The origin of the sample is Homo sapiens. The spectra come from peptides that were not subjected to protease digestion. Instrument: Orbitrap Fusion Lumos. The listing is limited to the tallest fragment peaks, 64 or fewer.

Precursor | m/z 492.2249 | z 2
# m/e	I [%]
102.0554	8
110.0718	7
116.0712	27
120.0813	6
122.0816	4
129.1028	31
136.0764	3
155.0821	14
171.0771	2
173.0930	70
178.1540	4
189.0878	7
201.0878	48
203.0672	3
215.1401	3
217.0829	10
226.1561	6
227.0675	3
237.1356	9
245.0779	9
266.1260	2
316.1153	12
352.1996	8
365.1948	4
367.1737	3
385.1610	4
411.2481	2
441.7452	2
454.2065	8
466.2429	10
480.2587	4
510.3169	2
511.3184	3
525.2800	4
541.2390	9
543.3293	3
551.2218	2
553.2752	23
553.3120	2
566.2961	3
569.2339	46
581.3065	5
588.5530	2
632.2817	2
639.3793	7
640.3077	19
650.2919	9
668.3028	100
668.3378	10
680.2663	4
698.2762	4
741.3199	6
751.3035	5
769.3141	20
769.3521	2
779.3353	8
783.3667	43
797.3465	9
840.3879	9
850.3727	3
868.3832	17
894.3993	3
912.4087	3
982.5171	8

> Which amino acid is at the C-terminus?
Proline [P].

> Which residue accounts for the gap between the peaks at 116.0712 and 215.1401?
The residue matching the gap of 99.0689 is valine (V), residue mass 99.0684.

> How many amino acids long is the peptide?
Its length is 9 residues.

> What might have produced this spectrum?
AEDSTQHVP
Match confidence: 99%
Runners-up: none

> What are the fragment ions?
102.0554 [imm E], 110.0718 [imm H], 116.0712 [y1], 173.0930 [a2], 201.0878 [b2], 215.1401 [y2], 316.1153 [b3], 352.1996 [y3], 365.1948 [int(QHV)], 367.1737 [int(TQH)], 385.1610 [b7^2+], 454.2065 [int(STQH)], 466.2429 [int(TQHV)], 480.2587 [y4], 581.3065 [y5], 668.3378 [y6], 741.3199 [a7], 751.3035 [b7-H2O], 769.3141 [b7], 783.3667 [y7], 840.3879 [a8], 850.3727 [b8-H2O], 868.3832 [b8], 894.3993 [y8-H2O], 912.4087 [y8]

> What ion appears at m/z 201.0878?
The ion at m/z 201.0878 is b2, corresponding to the first 2 residues (AE), charge 1+.

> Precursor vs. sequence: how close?
From the calculated m/z, 492.2251, an error of -0.3 ppm follows.